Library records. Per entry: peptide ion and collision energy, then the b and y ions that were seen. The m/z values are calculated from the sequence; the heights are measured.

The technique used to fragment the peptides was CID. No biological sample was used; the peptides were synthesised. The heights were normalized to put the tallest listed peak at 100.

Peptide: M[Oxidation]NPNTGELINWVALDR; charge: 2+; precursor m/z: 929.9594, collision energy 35
262.086 : 0.8 (b2+)
290.146 : 3.4 (y2+)
359.138 : 0.6 (b3+)
403.230 : 6.4 (y3+)
473.181 : 2.1 (b4+)
474.267 : 26.1 (y4+)
550.317 : 0.4 (y9++)
573.336 : 16.3 (y5+)
574.229 : 6.3 (b5+)
631.250 : 1.2 (b6+)
643.349 : 0.3 (y11++)
693.872 : 0.2 (y12++)
750.894 : 0.3 (y13++)
759.415 : 14.3 (y6+)
760.293 : 9.3 (b7+)
799.420 : 100.0 (y14++)
856.442 : 8.2 (y15++)
873.377 : 53.0 (b8+)
873.458 : 53.0 (y7+)
986.461 : 34.8 (b9+)
986.542 : 34.8 (y8+)
1099.626 : 18.9 (y9+)
1100.504 : 15.0 (b10+)
1228.668 : 6.2 (y10+)
1285.690 : 20.7 (y11+)
1286.583 : 19.5 (b11+)
1385.652 : 11.8 (b12+)
1386.738 : 16.5 (y12+)
1456.689 : 3.9 (b13+)
1500.781 : 3.3 (y13+)
1569.773 : 3.8 (b14+)
1597.833 : 17.6 (y14+)
1684.800 : 3.0 (b15+)
1711.876 : 0.5 (y15+)

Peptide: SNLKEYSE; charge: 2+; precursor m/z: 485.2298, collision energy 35
148.060 : 15.6 (y1+)
202.082 : 48.2 (b2+)
222.134 : 0.1 (b4++)
235.092 : 26.2 (y2+)
286.656 : 0.6 (b5++)
315.166 : 27.3 (b3+)
328.150 : 0.3 (y5++)
368.187 : 1.1 (b6++)
384.692 : 13.7 (y6++)
398.156 : 10.9 (y3+)
411.703 : 6.3 (b7++)
441.714 : 11.1 (y7++)
443.261 : 4.7 (b4+)
527.198 : 6.9 (y4+)
572.304 : 8.5 (b5+)
655.293 : 100.0 (y5+)
735.367 : 38.6 (b6+)
768.377 : 44.7 (y6+)
822.399 : 62.0 (b7+)
882.420 : 1.8 (y7+)

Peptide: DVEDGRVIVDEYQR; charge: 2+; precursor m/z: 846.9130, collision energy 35
303.178 : 0.6 (y2+)
344.145 : 0.5 (b3+)
386.185 : 0.2 (b7++)
459.172 : 0.6 (b4+)
466.241 : 15.1 (y3+)
492.261 : 0.2 (b9++)
511.269 : 0.1 (y8++)
516.194 : 0.2 (b5+)
589.320 : 1.2 (y9++)
595.283 : 80.3 (y4+)
614.296 : 0.5 (b11++)
617.831 : 98.6 (y10++)
672.295 : 4.1 (b6+)
675.344 : 19.7 (y11++)
710.310 : 9.6 (y5+)
739.865 : 3.4 (y12++)
771.363 : 2.8 (b7+)
789.400 : 100.0 (y13++)
809.379 : 9.7 (y6+)
884.447 : 5.2 (b8+)
922.463 : 9.9 (y7+)
983.516 : 15.3 (b9+)
1021.531 : 12.1 (y8+)
1098.543 : 77.2 (b10+)
1177.632 : 0.1 (y9+)
1227.585 : 13.0 (b11+)
1234.654 : 0.2 (y10+)
1390.649 : 3.1 (b12+)
1518.707 : 5.2 (b13+)

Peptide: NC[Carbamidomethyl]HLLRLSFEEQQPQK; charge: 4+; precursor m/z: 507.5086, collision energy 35
147.113 : 5.3 (y1+)
186.616 : 6.2 (y3++)
250.645 : 4.0 (y4++)
263.116 : 0.8 (b4++)
265.475 : 0.4 (b6+++)
275.081 : 3.1 (b2+)
275.171 : 3.1 (y2+)
303.169 : 1.1 (b7+++)
314.674 : 15.1 (y5++)
319.658 : 1.5 (b5++)
332.180 : 1.0 (b8+++)
372.224 : 73.7 (y3+)
379.196 : 7.6 (y6++)
381.203 : 3.3 (b9+++)
397.708 : 4.7 (b6++)
412.140 : 1.2 (b3+)
443.717 : 7.4 (y7++)
454.250 : 2.7 (b7++)
467.231 : 54.3 (b11+++)
500.283 : 44.3 (y4+)
501.604 : 33.7 (y12+++)
517.251 : 1.7 (y8++)
539.298 : 2.1 (y13+++)
552.603 : 62.1 (b13+++)
571.300 : 19.4 (b9++)
584.954 : 5.1 (b14+++)
584.985 : 5.1 (y14+++)
617.309 : 2.0 (y10++)
627.641 : 40.9 (b15+++)
628.341 : 73.4 (y5+)
635.822 : 100.0 (b10++)
638.308 : 8.6 (b5+)
695.360 : 2.2 (y11++)
700.343 : 77.3 (b11++)
751.902 : 0.3 (y12++)
757.384 : 11.4 (y6+)
764.372 : 24.2 (b12++)
794.409 : 0.8 (b6+)
808.444 : 0.3 (y13++)
828.402 : 58.3 (b13++)
876.928 : 0.9 (b14++)
876.973 : 0.9 (y14++)
886.427 : 1.6 (y7+)
907.493 : 0.8 (b7+)
994.525 : 0.1 (b8+)
1141.594 : 0.2 (b9+)
1270.636 : 0.2 (b10+)
1399.679 : 0.1 (b11+)

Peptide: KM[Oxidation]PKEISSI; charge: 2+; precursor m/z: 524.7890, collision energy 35
219.134 : 10.9 (y2+)
251.146 : 0.5 (b4++)
276.138 : 25.9 (b2+)
306.166 : 5.9 (y3+)
315.668 : 0.2 (b5++)
372.210 : 3.0 (b6++)
373.190 : 2.0 (b3+)
387.224 : 0.7 (y7++)
415.726 : 6.4 (b7++)
419.250 : 4.1 (y4+)
460.742 : 7.0 (y8++)
548.293 : 2.8 (y5+)
630.328 : 4.0 (b5+)
676.388 : 4.0 (y6+)
743.412 : 15.0 (b6+)
773.440 : 100.0 (y7+)
830.444 : 11.2 (b7+)
917.476 : 2.6 (b8+)
920.476 : 39.3 (y8+)

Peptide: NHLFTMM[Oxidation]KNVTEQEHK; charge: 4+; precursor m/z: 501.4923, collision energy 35
142.589 : 0.5 (y2++)
147.113 : 1.0 (y1+)
181.096 : 1.1 (y4+++)
183.100 : 1.0 (b3++)
207.111 : 1.5 (y3++)
224.110 : 0.5 (y5+++)
252.109 : 12.7 (b2+)
271.140 : 4.7 (y4++)
284.172 : 5.9 (y2+)
290.815 : 0.2 (y7+++)
307.158 : 1.7 (b5++)
335.661 : 2.2 (y5++)
340.498 : 0.9 (b8+++)
365.193 : 5.9 (b3+)
371.528 : 1.6 (y9+++)
372.679 : 1.5 (b6++)
386.185 : 5.9 (y6++)
411.535 : 2.9 (b10+++)
413.214 : 5.5 (y3+)
420.540 : 4.2 (y10+++)
435.719 : 4.6 (y7++)
445.218 : 11.3 (b11+++)
446.196 : 3.6 (b7++)
464.220 : 6.6 (y11+++)
492.741 : 100.0 (y8++)
510.244 : 1.4 (b8++)
512.262 : 5.7 (b4+)
541.273 : 16.6 (y4+)
546.925 : 10.5 (y13+++)
556.788 : 5.4 (y9++)
567.265 : 9.9 (b9++)
613.309 : 11.7 (b5+)
616.799 : 15.6 (b10++)
630.306 : 35.3 (y10++)
630.306 : 35.3 (y15+++)
667.323 : 5.4 (b11++)
670.315 : 18.7 (y5+)
695.826 : 10.1 (y11++)
731.844 : 2.6 (b12++)
744.350 : 2.5 (b6+)
746.350 : 10.6 (y12++)
771.363 : 6.8 (y6+)
795.874 : 0.9 (b13++)
819.884 : 1.2 (y13++)
860.395 : 2.1 (b14++)
870.432 : 0.6 (y7+)
876.426 : 0.1 (y14++)
891.385 : 1.9 (b7+)
928.925 : 0.1 (b15++)
984.474 : 1.4 (y8+)
1019.480 : 0.8 (b8+)
1112.569 : 0.1 (y9+)
1133.523 : 0.1 (b9+)
1232.591 : 0.1 (b10+)

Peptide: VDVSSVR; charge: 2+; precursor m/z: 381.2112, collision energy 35
175.119 : 2.0 (y1+)
215.103 : 49.5 (b2+)
274.164 : 9.8 (y5++)
274.187 : 9.8 (y2+)
314.171 : 22.3 (b3+)
331.677 : 2.1 (y6++)
361.219 : 16.5 (y3+)
401.203 : 4.7 (b4+)
448.251 : 58.2 (y4+)
488.235 : 1.6 (b5+)
547.320 : 100.0 (y5+)
587.304 : 0.8 (b6+)
662.347 : 14.9 (y6+)

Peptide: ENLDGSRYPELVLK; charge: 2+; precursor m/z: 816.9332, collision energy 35
244.093 : 1.1 (b2+)
260.197 : 11.2 (y2+)
357.177 : 1.4 (b3+)
359.265 : 6.4 (y3+)
386.683 : 0.1 (b7++)
431.258 : 0.1 (y7++)
468.215 : 0.3 (b8++)
472.204 : 16.4 (b4+)
472.349 : 16.4 (y4+)
509.308 : 0.9 (y8++)
516.741 : 1.7 (b9++)
529.225 : 0.8 (b5+)
552.824 : 1.5 (y9++)
581.335 : 100.0 (y10++)
601.392 : 1.1 (y5+)
616.257 : 1.0 (b6+)
637.804 : 23.6 (b11++)
638.848 : 4.7 (y11++)
687.338 : 10.9 (b12++)
695.390 : 3.5 (y12++)
698.445 : 11.4 (y6+)
743.880 : 4.2 (b13++)
772.358 : 9.2 (b7+)
861.508 : 8.0 (y7+)
935.422 : 12.9 (b8+)
1017.609 : 4.5 (y8+)
1032.474 : 3.6 (b9+)
1104.641 : 1.4 (y9+)
1161.517 : 43.5 (b10+)
1161.663 : 43.5 (y10+)
1274.601 : 20.6 (b11+)
1276.690 : 5.3 (y11+)
1373.670 : 49.7 (b12+)
1389.774 : 1.1 (y12+)
1486.754 : 25.2 (b13+)
1503.817 : 0.7 (y13+)

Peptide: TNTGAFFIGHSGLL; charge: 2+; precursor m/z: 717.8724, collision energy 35
216.098 : 4.6 (b2+)
245.186 : 2.4 (y2+)
302.207 : 1.6 (y3+)
317.146 : 4.1 (b3+)
348.706 : 0.2 (y7++)
374.167 : 1.4 (b4+)
389.239 : 3.7 (y4+)
422.240 : 0.2 (y8++)
445.204 : 6.6 (b5+)
526.298 : 13.2 (y5+)
531.293 : 3.3 (y10++)
567.272 : 2.9 (b11++)
583.320 : 75.7 (y6+)
592.273 : 9.6 (b6+)
595.783 : 13.6 (b12++)
610.327 : 14.3 (y12++)
652.325 : 100.0 (b13++)
667.349 : 4.1 (y13++)
696.404 : 43.5 (y7+)
739.341 : 4.0 (b7+)
843.472 : 50.6 (y8+)
852.425 : 16.8 (b8+)
909.446 : 3.8 (b9+)
990.541 : 48.5 (y9+)
1046.505 : 14.3 (b10+)
1061.578 : 10.2 (y10+)
1118.599 : 19.8 (y11+)
1133.537 : 3.1 (b11+)
1190.559 : 15.4 (b12+)
1219.647 : 23.0 (y12+)
1303.643 : 4.3 (b13+)
1333.690 : 0.1 (y13+)

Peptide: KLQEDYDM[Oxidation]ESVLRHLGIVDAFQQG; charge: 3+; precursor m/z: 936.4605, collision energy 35
332.156 : 3.6 (y3+)
370.245 : 2.5 (b3+)
389.193 : 0.7 (b6++)
479.225 : 5.8 (y4+)
499.287 : 3.3 (b4+)
520.224 : 2.5 (b8++)
550.262 : 6.7 (y5+)
614.314 : 13.0 (b5+)
628.261 : 3.1 (b10++)
665.289 : 5.2 (y6+)
677.795 : 6.4 (b11++)
727.399 : 4.7 (y13++)
734.337 : 4.0 (b12++)
764.357 : 13.1 (y7+)
777.378 : 40.8 (b6+)
812.388 : 11.9 (b13++)
820.449 : 10.1 (y15++)
877.441 : 8.5 (y8+)
880.917 : 26.7 (b14++)
884.971 : 9.2 (y16++)
892.405 : 25.3 (b7+)
958.488 : 16.8 (y17++)
965.970 : 10.5 (b16++)
1016.002 : 3.4 (y18++)
1022.512 : 47.6 (b17++)
1047.547 : 7.4 (y10+)
1072.046 : 54.4 (b18++)
1097.533 : 22.8 (y19++)
1129.560 : 76.4 (b19++)
1155.047 : 3.1 (y20++)
1165.078 : 47.5 (b20++)
1168.483 : 4.4 (b9+)
1184.606 : 7.5 (y11+)
1238.612 : 100.0 (b21++)
1255.515 : 0.6 (b10+)
1283.598 : 14.7 (y22++)
1340.140 : 26.1 (y23++)
1340.707 : 26.1 (y12+)
1354.583 : 2.3 (b11+)
1366.671 : 3.0 (b23++)
1453.791 : 1.8 (y13+)
1467.667 : 1.1 (b12+)
1552.859 : 0.6 (y14+)
1623.768 : 0.8 (b13+)
1760.827 : 0.8 (b14+)
1930.933 : 0.1 (b16+)

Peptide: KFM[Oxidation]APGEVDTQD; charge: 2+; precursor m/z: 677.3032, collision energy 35
262.103 : 23.2 (y2+)
276.171 : 4.6 (b2+)
363.151 : 14.5 (y3+)
389.184 : 1.2 (b7++)
423.206 : 25.3 (b3+)
478.178 : 26.7 (y4+)
494.243 : 91.6 (b4+)
496.231 : 6.0 (b9++)
546.755 : 39.2 (b10++)
577.246 : 39.3 (y5+)
591.296 : 8.6 (b5+)
610.784 : 95.0 (b11++)
648.317 : 15.4 (b6+)
706.289 : 5.1 (y6+)
763.310 : 4.9 (y7+)
777.360 : 65.9 (b7+)
860.363 : 95.5 (y8+)
876.428 : 100.0 (b8+)
931.400 : 34.0 (y9+)
991.455 : 37.5 (b9+)
1078.436 : 4.5 (y10+)
1092.503 : 40.1 (b10+)
1220.562 : 0.6 (b11+)
1225.504 : 3.7 (y11+)

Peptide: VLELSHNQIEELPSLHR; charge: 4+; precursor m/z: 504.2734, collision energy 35
156.593 : 0.1 (y2++)
171.436 : 0.2 (y4+++)
175.119 : 0.3 (y1+)
213.135 : 7.5 (y3++)
213.160 : 7.5 (b2+)
256.651 : 0.1 (y4++)
284.496 : 0.1 (y7+++)
305.177 : 7.8 (y5++)
312.178 : 0.7 (y2+)
327.510 : 0.2 (y8+++)
340.192 : 0.1 (b6++)
342.202 : 1.4 (b3+)
361.719 : 3.3 (y6++)
365.205 : 0.5 (y9+++)
397.214 : 0.5 (b7++)
407.891 : 0.3 (y10+++)
425.262 : 0.7 (y3+)
426.240 : 0.7 (y7++)
455.286 : 1.1 (b4+)
461.243 : 2.9 (b8++)
490.762 : 4.6 (y8++)
491.592 : 2.1 (y12+++)
512.294 : 1.5 (y4+)
517.785 : 1.2 (b9++)
520.602 : 5.4 (y13+++)
542.318 : 0.2 (b5+)
547.304 : 2.1 (y9++)
558.297 : 10.8 (y14+++)
582.306 : 1.8 (b10++)
601.311 : 100.0 (y15+++)
609.347 : 10.7 (y5+)
611.333 : 0.7 (y10++)
613.992 : 0.3 (b16+++)
639.006 : 17.5 (y16+++)
646.828 : 5.6 (b11++)
668.354 : 0.8 (y11++)
679.377 : 0.3 (b6+)
703.370 : 0.6 (b12++)
722.431 : 0.5 (y6+)
736.884 : 0.3 (y12++)
780.400 : 1.3 (y13++)
793.420 : 0.2 (b7+)
795.412 : 0.2 (b14++)
836.942 : 0.2 (y14++)
851.473 : 0.6 (y7+)
901.463 : 0.1 (y15++)
920.484 : 0.1 (b16++)
921.479 : 0.9 (b8+)
980.516 : 0.3 (y8+)
1034.563 : 0.4 (b9+)
1093.600 : 0.1 (y9+)
1163.605 : 0.1 (b10+)
1292.648 : 0.1 (b11+)

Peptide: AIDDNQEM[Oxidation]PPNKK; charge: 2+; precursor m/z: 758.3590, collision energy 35
275.208 : 2.0 (y2+)
300.155 : 2.3 (b3+)
389.251 : 2.4 (y3+)
415.182 : 4.4 (b4+)
486.303 : 5.0 (y4+)
494.250 : 0.7 (y8++)
529.225 : 5.3 (b5+)
551.271 : 27.0 (y9++)
583.356 : 100.0 (y5+)
608.785 : 30.6 (y10++)
657.284 : 8.6 (b6+)
666.298 : 48.3 (y11++)
685.306 : 1.4 (b12++)
722.840 : 5.8 (y12++)
730.392 : 31.8 (y6+)
786.326 : 8.8 (b7+)
859.434 : 17.7 (y7+)
933.362 : 24.6 (b8+)
987.493 : 7.6 (y8+)
1030.415 : 1.4 (b9+)
1101.536 : 10.1 (y9+)
1127.467 : 0.6 (b10+)
1216.563 : 2.5 (y10+)
1241.510 : 2.6 (b11+)
1331.590 : 5.2 (y11+)
1369.605 : 4.7 (b12+)

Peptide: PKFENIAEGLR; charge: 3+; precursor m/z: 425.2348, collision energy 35
173.116 : 3.3 (y3++)
175.119 : 10.3 (y1+)
187.115 : 1.8 (b3++)
226.155 : 2.9 (b2+)
237.637 : 0.6 (y4++)
251.637 : 0.1 (b4++)
273.156 : 10.1 (y5++)
288.203 : 6.0 (y2+)
308.658 : 3.8 (b5++)
329.698 : 3.2 (y6++)
345.224 : 62.9 (y3+)
365.200 : 41.6 (b6++)
386.719 : 40.4 (y7++)
400.719 : 23.6 (b7++)
451.241 : 7.9 (y8++)
465.240 : 15.6 (b8++)
474.267 : 100.0 (y4+)
493.751 : 5.7 (b9++)
502.266 : 5.9 (b4+)
524.775 : 5.0 (y9++)
545.304 : 95.4 (y5+)
550.293 : 1.4 (b10++)
588.822 : 4.0 (y10++)
616.309 : 5.9 (b5+)
658.388 : 4.1 (y6+)
729.393 : 9.5 (b6+)
772.431 : 0.8 (y7+)
800.430 : 2.8 (b7+)